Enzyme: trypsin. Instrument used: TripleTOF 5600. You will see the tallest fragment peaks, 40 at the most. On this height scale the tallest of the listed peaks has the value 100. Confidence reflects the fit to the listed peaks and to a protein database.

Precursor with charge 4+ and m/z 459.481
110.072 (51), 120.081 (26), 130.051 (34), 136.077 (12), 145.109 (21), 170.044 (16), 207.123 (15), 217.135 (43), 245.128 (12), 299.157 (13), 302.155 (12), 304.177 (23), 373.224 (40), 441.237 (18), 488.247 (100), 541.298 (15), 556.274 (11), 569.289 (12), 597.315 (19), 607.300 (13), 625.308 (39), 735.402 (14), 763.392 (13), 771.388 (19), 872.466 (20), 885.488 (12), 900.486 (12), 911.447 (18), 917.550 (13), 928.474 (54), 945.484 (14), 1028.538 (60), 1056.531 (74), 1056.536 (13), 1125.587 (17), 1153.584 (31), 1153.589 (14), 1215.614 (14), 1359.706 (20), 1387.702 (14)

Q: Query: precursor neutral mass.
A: M = (m/z − 1.00728) × 4 = 1833.895 Da.

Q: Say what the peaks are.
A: b3 488.247, a7 1028.538, b6 928.474, imm. H 110.072, internal PF-CO 217.135, b2 373.224, b4 625.308, y1-NH3 130.051, imm. F 120.081, internal FR 304.177, tag ion 145.109, a10 1359.706, a4 597.315, b6-NH3 911.447, internal HFR 441.237, a8 1125.587, b8 1153.589, b10 1387.702, b4-H2O 607.300, b7 1056.536, internal PF 245.128, a6 900.486

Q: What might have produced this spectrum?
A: {"(+144.10)-IDDHFRQPPHPFGQ": "99%"}

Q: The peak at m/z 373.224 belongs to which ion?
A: Peak at m/z 373.224, assigned b2: the first 2 residues (ID), charge 1+.

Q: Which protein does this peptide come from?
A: Uncharacterized protein (DN052_00195, A0A2W1K4G9), residues 52 to 65.

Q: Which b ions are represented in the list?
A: b2, b3, b4, b6, b7, b8 and b10.

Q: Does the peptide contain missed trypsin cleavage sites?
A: missed=1; after R6.